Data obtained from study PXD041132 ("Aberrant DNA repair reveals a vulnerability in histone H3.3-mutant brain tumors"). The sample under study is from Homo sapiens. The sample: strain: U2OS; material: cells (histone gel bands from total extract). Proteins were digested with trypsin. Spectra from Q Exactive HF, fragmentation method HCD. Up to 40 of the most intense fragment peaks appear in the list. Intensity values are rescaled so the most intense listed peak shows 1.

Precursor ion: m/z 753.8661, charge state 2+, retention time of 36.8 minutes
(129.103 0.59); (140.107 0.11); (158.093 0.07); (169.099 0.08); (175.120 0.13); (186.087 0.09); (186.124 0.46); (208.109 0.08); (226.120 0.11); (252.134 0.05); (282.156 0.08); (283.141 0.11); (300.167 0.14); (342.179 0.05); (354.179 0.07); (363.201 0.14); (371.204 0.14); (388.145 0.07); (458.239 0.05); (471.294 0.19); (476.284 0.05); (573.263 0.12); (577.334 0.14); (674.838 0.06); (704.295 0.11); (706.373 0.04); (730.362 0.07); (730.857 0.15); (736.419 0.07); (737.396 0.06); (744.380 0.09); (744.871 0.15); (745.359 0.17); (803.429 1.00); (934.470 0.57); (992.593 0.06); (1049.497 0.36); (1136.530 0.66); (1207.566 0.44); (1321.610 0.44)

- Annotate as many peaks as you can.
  {"y1-NH3": 158.093, "b2-NH3": 169.099, "y1": 175.120, "internal NA": 186.087, "b2": 186.124, "b3-H2O": 282.156, "b3-NH3": 283.141, "b3": 300.167, "b4-NH3": 354.179, "y3": 363.201, "b4": 371.204, "internal NASD": 388.145, "b5": 458.239, "y4": 476.284, "b6": 573.263, "y5": 577.334, "y6": 706.373, "precursor-NH3^2": 745.359, "y7": 803.429, "y8": 934.470, "y9": 1049.497, "y10": 1136.530, "y11": 1207.566, "y12": 1321.610}

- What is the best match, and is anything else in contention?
  GKNASDMPETITSR 0.99

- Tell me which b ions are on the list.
  b2, b3, b4, b5 and b6.

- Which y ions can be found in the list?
  y1, y3, y4, y5, y6, y7, y8, y9, y10, y11 and y12.

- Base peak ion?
  m/z 803.429 corresponds to y7, i.e. the last 7 residues (PETITSR), charge 1+.